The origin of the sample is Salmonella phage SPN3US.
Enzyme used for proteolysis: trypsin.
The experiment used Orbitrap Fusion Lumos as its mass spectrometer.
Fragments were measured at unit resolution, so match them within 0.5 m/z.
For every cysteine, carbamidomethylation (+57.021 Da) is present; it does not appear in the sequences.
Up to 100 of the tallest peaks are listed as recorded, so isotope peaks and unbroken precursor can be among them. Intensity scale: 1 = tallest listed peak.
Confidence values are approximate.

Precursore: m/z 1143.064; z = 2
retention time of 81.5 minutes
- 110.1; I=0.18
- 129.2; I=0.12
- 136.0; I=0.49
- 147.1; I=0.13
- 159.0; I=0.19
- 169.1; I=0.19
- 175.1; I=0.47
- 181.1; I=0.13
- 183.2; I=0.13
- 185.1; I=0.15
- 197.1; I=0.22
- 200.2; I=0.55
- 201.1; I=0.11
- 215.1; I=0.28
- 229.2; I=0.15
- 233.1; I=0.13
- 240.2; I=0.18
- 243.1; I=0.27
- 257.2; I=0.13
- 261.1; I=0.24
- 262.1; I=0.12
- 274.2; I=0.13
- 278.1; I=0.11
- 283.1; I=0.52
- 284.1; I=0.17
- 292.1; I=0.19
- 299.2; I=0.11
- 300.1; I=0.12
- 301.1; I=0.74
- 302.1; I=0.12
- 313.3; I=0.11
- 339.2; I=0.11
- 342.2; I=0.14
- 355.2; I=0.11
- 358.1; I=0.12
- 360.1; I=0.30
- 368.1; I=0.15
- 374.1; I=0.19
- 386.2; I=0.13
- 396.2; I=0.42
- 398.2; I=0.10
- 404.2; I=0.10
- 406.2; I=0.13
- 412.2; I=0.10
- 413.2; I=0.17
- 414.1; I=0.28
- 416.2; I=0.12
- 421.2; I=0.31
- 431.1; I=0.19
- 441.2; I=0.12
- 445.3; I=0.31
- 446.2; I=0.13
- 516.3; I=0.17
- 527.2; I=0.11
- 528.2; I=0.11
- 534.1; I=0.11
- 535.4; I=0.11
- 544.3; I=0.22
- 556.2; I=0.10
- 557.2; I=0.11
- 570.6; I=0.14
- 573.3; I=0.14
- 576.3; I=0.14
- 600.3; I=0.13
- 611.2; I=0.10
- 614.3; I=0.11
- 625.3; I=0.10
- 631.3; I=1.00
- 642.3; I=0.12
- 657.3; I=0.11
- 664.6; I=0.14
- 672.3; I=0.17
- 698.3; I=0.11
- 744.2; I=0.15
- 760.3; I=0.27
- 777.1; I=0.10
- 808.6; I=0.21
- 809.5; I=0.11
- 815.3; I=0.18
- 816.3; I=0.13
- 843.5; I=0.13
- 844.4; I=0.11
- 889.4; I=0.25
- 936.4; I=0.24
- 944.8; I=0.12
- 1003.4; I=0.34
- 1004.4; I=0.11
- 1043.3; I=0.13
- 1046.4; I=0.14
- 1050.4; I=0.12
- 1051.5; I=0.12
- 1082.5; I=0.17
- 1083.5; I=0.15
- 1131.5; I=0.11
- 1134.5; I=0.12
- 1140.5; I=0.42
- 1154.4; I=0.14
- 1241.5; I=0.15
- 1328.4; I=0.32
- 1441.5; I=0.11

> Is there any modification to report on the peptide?
No, none to report.

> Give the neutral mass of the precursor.
Computed: 2284.113 Da. Method: (m/z − 1.00728) × 2.

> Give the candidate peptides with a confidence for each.
* AQTLWDELSTHNEEPIFVR - 99%

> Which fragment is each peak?
175.1 → y1
274.2 → y2
421.2 → y3
534.1 → y4
631.3 → y5
760.3 → y6
889.4 → y7
1003.4 → y8
1140.5 → y9
1241.5 → y10
1328.4 → y11
1441.5 → y12
843.5 → y14²⁺
936.4 → y15²⁺
200.2 → b2
301.1 → b3
414.1 → b4
600.3 → b5
404.2 → y3-NH3
516.3 → y4-H2O
614.3 → y5-NH3
283.1 → b3-H2O
396.2 → b4-H2O
698.3 → b6-NH3
386.2 → a4
110.1 → imm H
159.0 → imm W
1004.4 → y8 iso1

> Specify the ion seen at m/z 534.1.
m/z 534.1 represents y4, namely the last 4 residues (IFVR), charge 1+.

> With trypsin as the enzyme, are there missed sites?
None.